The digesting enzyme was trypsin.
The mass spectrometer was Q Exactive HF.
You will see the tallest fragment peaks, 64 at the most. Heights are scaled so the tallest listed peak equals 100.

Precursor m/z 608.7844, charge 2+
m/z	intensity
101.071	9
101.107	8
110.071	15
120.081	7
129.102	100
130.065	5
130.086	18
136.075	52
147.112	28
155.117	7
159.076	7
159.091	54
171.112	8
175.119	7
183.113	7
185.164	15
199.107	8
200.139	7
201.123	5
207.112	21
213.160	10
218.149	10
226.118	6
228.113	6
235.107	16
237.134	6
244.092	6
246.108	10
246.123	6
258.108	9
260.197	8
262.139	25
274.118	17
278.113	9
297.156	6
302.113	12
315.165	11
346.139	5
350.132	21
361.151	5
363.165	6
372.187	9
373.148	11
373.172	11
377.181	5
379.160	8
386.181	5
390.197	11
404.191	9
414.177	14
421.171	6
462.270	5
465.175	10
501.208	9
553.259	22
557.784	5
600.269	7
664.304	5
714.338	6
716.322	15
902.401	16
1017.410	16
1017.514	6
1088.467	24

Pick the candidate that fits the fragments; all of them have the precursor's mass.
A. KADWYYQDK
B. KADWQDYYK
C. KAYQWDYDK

A, peptide KADWYYQDK. Matches (b and y ions) = 10 for A, 6 for B and 4 for C.

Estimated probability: 99%
Labelled peaks: {"101.071": "imm Q", "101.107": "a1", "129.102": "y1-H2O", "130.086": "y1-NH3", "136.075": "imm Y", "147.112": "y1", "159.091": "imm W", "183.113": "b2-NH3", "200.139": "b2", "244.092": "internal QD", "262.139": "y2", "274.118": "internal DW-CO", "297.156": "b3-H2O", "302.113": "internal DW", "315.165": "b3", "372.187": "y3-H2O", "373.148": "internal ADW", "373.172": "y3-NH3", "390.197": "y3", "465.175": "internal DWY", "553.259": "y4", "600.269": "prec-NH3 2+", "664.304": "b5", "716.322": "y5", "902.401": "y6", "1088.467": "y8"}